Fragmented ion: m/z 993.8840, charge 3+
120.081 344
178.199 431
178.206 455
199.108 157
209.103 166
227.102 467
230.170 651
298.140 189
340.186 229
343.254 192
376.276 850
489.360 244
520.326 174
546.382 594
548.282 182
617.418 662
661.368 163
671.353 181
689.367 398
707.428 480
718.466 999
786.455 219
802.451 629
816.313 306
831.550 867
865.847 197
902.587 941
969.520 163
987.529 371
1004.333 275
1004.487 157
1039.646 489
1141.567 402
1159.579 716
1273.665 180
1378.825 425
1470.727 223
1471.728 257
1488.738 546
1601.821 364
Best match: not identified
Observed mass: 2978.630 Da

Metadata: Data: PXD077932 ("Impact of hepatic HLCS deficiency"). Species of origin: Mus musculus. Experimental condition: run type: fraction series; material: liver; genotype: Hlcs floxed; time: 24 h fasted; tmt mix: eGFP-injected control and iCre-injected Hlcs liver knockout; fraction: 7. Digestion protease: trypsin. Which instrument and fragmentation? Orbitrap Fusion Lumos and HCD.